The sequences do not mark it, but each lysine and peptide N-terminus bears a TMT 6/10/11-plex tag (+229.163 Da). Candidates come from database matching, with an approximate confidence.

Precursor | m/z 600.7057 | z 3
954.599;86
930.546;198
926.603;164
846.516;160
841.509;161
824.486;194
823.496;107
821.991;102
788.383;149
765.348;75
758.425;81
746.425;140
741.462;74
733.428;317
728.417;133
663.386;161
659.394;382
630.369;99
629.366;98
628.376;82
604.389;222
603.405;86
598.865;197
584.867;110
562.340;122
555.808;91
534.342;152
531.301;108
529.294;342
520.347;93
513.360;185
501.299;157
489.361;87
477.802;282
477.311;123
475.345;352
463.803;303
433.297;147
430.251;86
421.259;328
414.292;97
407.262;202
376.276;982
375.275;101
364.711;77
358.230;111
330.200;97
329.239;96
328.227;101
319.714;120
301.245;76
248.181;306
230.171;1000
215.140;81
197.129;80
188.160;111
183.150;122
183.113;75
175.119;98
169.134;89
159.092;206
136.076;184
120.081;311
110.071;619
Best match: SRPIASILEEVK (very strong)
Modified residues: only the fixed ones | Molecular formula: C75[13C]8H144N18[15N]2O23 | Explained intensity: 41% | Bond coverage: 6 of 11 | From protein: Mitochondrial tRNA methylthiotransferase CDK5RAP1 (CDK5RAP1, Q96SZ6) | Position in protein: 276-287 | Neutral mass: 1799.095 Da
Marked peaks: 230.171: whole tag, 376.276: y1, 421.259: b6(2+), 475.345: y2, 477.802: b7(2+), 534.342: b8(2+), 598.865: b9(2+), 604.389: y3, 663.386: b10(2+), 733.428: y4, 823.496: b6-18, 824.486: b6-17, 841.509: b6, 846.516: y5, 926.603: a7, 954.599: b7
Probably co-isolated: TQSLSLAVIPEGK (3+), giving 433.297: y2, 562.340: y3, 659.394: b4, 746.425: b5, 930.546: b7

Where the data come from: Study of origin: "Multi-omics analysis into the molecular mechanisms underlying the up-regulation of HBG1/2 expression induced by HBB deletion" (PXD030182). The sample comes from Homo sapiens. The sample: strain: HUDEP2; material: cells; mixed conditions: wild type and HBB knockout. Peptides were generated by digestion with trypsin. Precursors were fragmented using HCD; instrument: LTQ Orbitrap.